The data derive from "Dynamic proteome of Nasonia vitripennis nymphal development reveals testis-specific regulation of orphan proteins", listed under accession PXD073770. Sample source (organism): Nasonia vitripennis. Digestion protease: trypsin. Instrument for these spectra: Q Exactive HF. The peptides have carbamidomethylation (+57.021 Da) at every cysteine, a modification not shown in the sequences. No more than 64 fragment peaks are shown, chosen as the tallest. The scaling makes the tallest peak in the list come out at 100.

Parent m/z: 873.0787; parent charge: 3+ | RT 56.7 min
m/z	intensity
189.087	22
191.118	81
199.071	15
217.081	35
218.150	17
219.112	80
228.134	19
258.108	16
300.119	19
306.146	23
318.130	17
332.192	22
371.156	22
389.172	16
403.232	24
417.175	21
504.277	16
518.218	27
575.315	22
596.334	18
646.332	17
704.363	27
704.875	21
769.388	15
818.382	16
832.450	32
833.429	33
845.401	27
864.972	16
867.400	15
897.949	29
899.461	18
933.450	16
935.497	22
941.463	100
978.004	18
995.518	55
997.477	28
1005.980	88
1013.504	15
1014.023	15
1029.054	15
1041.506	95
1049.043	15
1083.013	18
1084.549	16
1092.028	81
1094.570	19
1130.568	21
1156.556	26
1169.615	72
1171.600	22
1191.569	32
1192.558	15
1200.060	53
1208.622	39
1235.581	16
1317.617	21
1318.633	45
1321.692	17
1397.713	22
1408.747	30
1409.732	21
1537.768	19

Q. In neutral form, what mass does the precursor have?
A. Multiplying (m/z − 1.00728) by 3 gives a neutral mass of 2616.214 Da.

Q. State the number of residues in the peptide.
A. It has 24 residues.

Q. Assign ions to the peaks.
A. 189.087 = internal SE-28, 191.118 = a2, 199.071 = internal SE-18, 217.081 = internal SE, 218.150 = y2, 219.112 = b2, 228.134 = internal LN, 258.108 = internal EQ, 300.119 = internal SET-18, 306.146 = b3, 318.130 = internal SET, 332.192 = y3, 403.232 = y4, 417.175 = b4-18, 504.277 = y5, 518.218 = b5-18, 575.315 = y6, 704.363 = y7, 704.875 = y13(2+), 769.388 = y14(2+), 832.450 = y8, 833.429 = y15(2+), 867.400 = precursor-17(3+), 897.949 = y16(2+), 941.463 = y17(2+), 995.518 = y9, 997.477 = y18-17(2+), 1005.980 = y18(2+), 1041.506 = y19(2+), 1083.013 = y20-18(2+), 1092.028 = y20(2+), 1094.570 = y10, 1156.556 = y21(2+), 1191.569 = y22-17(2+), 1200.060 = y22(2+), 1208.622 = y11, 1235.581 = y23(2+), 1321.692 = y12, 1408.747 = y13, 1537.768 = y14

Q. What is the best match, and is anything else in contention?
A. FASETAESEQESLNVYKEATANAK (99%)

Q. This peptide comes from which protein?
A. Constitutive coactivator of PPAR-gamma-like protein 1 homolog (A0A7M7R2X9), residues 365 to 388; number of other genes with the same peptide: 1.

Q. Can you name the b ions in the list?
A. b2 and b3.